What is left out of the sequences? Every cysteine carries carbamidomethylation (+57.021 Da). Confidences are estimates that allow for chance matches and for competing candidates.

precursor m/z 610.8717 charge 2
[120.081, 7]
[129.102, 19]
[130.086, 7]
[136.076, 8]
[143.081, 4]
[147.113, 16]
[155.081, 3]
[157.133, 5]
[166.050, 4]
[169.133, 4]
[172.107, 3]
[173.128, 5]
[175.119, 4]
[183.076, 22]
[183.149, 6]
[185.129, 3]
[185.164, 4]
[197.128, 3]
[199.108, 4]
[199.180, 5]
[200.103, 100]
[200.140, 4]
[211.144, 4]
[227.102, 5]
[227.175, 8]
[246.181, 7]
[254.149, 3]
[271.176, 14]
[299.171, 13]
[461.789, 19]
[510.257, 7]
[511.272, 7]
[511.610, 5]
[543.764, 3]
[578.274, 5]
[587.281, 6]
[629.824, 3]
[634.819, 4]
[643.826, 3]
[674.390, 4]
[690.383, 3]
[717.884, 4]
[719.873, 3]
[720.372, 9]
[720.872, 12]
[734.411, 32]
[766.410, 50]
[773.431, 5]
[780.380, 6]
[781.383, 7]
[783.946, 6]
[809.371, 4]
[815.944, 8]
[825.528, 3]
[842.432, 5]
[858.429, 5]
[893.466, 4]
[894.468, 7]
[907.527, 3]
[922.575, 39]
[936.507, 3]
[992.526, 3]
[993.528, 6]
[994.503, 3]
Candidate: AAGVPPLQLINK, probability 0.99
Calculated mass: 1219.7289 Da
Precursor mass error: -0.0 ppm
Intensity explained: 40%
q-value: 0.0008
Protein: Isoleucine--tRNA ligase (ileS, A0A6N2TT18)
What each peak is: b3+ 200.103 | y8+ 922.575 | y1-H2O+ 129.102 | y8++ 461.789 | y1+ 147.113 | a4+ 271.176 | b4+ 299.171 | y1-NH3+ 130.086 | b2+ 143.081 | a3+ 172.107 | GVP internal 254.149

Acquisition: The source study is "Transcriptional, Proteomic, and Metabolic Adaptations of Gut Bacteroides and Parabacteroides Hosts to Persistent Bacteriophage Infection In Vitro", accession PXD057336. Proteolysis: trypsin. Run on Orbitrap Exploris 480, fragmented with HCD.